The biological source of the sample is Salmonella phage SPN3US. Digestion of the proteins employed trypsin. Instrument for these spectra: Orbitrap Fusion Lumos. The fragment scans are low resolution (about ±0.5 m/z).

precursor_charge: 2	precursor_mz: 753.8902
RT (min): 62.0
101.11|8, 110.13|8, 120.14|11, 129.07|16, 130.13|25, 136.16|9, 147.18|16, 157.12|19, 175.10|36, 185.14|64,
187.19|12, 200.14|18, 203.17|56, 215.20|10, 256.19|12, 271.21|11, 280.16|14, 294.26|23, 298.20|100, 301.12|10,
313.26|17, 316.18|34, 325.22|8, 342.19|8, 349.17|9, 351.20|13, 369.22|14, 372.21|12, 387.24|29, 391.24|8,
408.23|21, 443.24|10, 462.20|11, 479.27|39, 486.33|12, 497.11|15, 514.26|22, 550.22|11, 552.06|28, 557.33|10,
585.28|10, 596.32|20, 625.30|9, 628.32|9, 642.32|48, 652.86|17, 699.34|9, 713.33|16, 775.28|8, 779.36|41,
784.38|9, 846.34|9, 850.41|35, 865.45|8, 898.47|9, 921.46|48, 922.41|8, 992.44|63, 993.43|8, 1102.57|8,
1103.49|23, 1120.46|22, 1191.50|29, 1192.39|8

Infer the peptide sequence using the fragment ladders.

The precursor's neutral mass is 1505.766 Da, given m/z 753.8902 and charge 2+.

Beginning at water plus a proton (19.018), read the y ions from the C-terminus:
y1 147.18: +128.16 = K/Q
y2 294.26: +147.08 = F
y3 408.23: +113.97 = N
y4 479.27: +71.04 = A
y5 642.32: +163.05 = Y
y6 779.36: +137.04 = H
y7 850.41: +71.05 = A
y8 921.46: +71.05 = A
y9 992.44: +70.98 = A
y10 1120.46: +128.02 = K/Q
y11 1191.50: +71.04 = A
Beyond the last y ion, up to the whole peptide (MH+): 315.27 = a gap (could be E + W, in either order)

b series (read from the N-terminus; start 1.007, a proton):
b2 203.17: +202.16 = a gap (could be A + M, or D + S, or T + T, in either order)
b3 316.18: +113.01 = L/I
b4 387.24: +71.06 = A
b? 865.45: +478.21 = unidentified residues

Sequence with mass gaps: (202.16 Da)LA(K/Q)AAAHYANF(K/Q). L stands for leucine or isoleucine, which have the same mass.

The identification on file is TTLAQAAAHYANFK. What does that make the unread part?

202.16 = TT (calculated 202.095)
The peptide's calculated mass is 1505.763 Da.

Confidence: 0.99
Identified fragments: 110.13 immonium H, 120.14 immonium F, 129.07 y1-H2O+, 136.16 immonium Y, 147.18 y1+, 175.10 a2+, 185.14 b2-H2O+, 203.17 b2+, 294.26 y2+, 298.20 b3-H2O+, 316.18 b3+, 369.22 b4-H2O+, 387.24 b4+, 391.24 y3-NH3+, 408.23 y3+, 462.20 y4-NH3+, 479.27 y4+, 596.32 y11++, 625.30 y5-NH3+, 642.32 y5+, 652.86 y12++, 779.36 y6+, 850.41 y7+, 865.45 b9+, 921.46 y8+, 922.41 y8+ iso1, 992.44 y9+, 993.43 y9+ iso1, 1102.57 y10-H2O+, 1103.49 y10-NH3+, 1120.46 y10+, 1191.50 y11+, 1192.39 y11+ iso1